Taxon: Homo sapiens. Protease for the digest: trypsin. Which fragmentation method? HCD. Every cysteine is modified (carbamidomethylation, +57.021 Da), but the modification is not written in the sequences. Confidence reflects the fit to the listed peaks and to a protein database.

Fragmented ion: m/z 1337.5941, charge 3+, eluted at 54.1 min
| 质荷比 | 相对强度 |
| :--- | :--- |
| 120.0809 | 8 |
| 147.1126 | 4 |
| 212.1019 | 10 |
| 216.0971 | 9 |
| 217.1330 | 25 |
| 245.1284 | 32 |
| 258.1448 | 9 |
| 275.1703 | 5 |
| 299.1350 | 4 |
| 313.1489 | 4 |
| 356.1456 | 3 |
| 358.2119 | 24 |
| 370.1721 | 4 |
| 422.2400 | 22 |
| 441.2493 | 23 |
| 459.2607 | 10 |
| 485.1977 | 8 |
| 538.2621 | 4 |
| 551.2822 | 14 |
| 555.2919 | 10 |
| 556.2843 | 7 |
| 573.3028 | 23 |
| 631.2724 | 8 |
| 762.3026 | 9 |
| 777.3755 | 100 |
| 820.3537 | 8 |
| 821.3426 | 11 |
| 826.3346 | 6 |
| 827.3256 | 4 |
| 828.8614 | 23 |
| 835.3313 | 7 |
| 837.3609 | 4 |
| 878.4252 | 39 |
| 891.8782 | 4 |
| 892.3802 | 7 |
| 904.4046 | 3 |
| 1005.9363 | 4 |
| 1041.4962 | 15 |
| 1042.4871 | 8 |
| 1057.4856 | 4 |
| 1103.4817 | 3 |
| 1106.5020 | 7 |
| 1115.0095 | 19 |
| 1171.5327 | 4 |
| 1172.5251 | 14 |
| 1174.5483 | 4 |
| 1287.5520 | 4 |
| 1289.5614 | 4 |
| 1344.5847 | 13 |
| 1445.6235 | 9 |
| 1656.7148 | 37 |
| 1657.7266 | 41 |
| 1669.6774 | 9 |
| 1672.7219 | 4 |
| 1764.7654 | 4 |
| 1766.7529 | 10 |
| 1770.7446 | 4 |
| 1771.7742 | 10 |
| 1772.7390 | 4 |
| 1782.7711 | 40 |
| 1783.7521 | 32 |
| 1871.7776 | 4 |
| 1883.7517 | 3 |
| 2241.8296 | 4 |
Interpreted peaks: 147.1126 (y1 +K), 275.1703 (y2 +Q), 422.2400 (y3 +F), 551.2822 (y4 +E), 777.3755 (y6 +PE), 878.4252 (y7 +T), 1041.4962 (y8 +Y), 1172.5251 (y9 +M), 1287.5520 (y10 +D), 1344.5847 (y11 +G), 1445.6235 (y12 +T), 1656.7148 (y14 +PN), 828.8614 (y14++), 1770.7446 (y15 +N), 1115.0095 (y19++), 1171.5327 (y20++ +L), 216.0971 (b2 +SQ), 827.3256 (b7), 1669.6774 (b14), 835.3313 (b14++), 1782.7711 (b15 +L), 891.8782 (b15++), 258.1448 (y2-NH3), 820.3537 (y14-NH3++), 1057.4856 (y18-H2O++), 1106.5020 (y19-NH3++), 299.1350 (b3-H2O), 370.1721 (b4-H2O), 826.3346 (b14-H2O++), 1764.7654 (b15-H2O), 1657.7266 (b29-NH3++), 212.1019 (int NP), 217.1330 (int PF-CO), 245.1284 (int PF), 313.1489 (int TNP), 356.1456 (int PEE), 358.2119 (int FLP), 459.2607 (int PFLT), 485.1977 (int PNTGD), 573.3028 (int PFLTN), 631.2724 (int PEEFQ), 120.0809 (Imm-F), 892.3802 (b15++ isotope)
Top candidate: SQTAEYM(ox)QSHVEDFLPFLTNPNTGDMYTPEEFQK
Conf.: very strong
Elemental formula: C177H256N42O61S2 | Calculated monoisotopic mass: 4009.7663 Da | Precursor mass error: -1.4 ppm | Explained intensity: 80% | Backbone bonds with an ion: 17 of 33 | Protein: Deubiquitinase OTUD6B (OTUD6B, Q8N6M0)